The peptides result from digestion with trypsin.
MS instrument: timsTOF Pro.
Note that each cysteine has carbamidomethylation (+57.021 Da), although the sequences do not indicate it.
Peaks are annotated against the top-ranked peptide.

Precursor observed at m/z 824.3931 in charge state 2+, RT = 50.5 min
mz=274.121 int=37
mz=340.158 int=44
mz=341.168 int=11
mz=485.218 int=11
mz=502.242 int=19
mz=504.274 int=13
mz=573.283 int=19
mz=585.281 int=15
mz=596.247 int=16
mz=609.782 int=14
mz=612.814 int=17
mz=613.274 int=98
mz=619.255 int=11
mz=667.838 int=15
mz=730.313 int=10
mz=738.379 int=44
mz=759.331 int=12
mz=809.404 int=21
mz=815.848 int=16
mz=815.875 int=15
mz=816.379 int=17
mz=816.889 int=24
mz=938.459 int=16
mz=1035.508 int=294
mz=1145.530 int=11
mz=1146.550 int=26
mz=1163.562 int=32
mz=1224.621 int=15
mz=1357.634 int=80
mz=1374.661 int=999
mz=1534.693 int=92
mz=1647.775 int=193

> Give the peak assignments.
{"1374.661": "y12", "1035.508": "y9", "1647.775": "precursor", "613.274": "b5", "1534.693": "y13", "1357.634": "y12-NH3", "738.379": "y6", "340.158": "internal PNQ", "274.121": "b2", "1163.562": "y10", "1146.550": "y10-NH3", "809.404": "y7", "573.283": "y10-H2O(2+)", "816.379": "precursor-NH3(2+) isotope", "938.459": "y8", "596.247": "b5-NH3", "815.875": "precursor-NH3(2+)", "585.281": "a5", "504.274": "y4", "759.331": "y13-NH3(2+)", "485.218": "b4"}

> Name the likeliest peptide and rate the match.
{"LCPNQPEASFSLER": 0.99}

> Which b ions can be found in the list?
b2, b4 and b5.

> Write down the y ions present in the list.
y4, y6, y7, y8, y9, y10, y12 and y13.